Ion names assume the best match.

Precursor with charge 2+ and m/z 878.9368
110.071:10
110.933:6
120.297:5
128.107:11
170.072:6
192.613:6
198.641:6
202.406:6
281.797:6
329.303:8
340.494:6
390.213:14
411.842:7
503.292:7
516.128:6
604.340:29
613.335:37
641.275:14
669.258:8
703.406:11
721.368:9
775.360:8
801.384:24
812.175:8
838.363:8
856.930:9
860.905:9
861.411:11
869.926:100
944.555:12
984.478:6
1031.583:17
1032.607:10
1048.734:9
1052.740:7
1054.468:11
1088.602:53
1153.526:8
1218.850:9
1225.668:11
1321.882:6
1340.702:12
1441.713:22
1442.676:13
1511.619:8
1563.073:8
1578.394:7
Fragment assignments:
110.071,imm(H)
128.107,a1
390.213,y3
503.292,y4
604.340,y5
613.335,y11++
669.258,b5
703.406,y6
721.368,y13++
801.384,y14++
869.926,prec-H2O++
944.555,y8
1031.583,y9
1054.468,b9
1088.602,y10
1153.526,b10
1225.668,y11
1340.702,y12
1441.713,y13
Proposed peptide: [Acetyl]-LC[Carbamidomethyl]TDHGSQLVTITNR 0.99
Monoisotopic mass: 1755.8574 Da | Precursor mass error: +0.9 ppm | Bond coverage: 11 of 14 | From protein: C-type mannose receptor 2 (MRC2, Q9UBG0) | Residues: 548-562

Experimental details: The material is from Homo sapiens. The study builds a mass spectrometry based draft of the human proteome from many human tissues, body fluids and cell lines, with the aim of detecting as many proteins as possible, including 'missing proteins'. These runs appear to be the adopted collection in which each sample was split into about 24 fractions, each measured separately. The sample was digested using trypsin. Fragmented by HCD.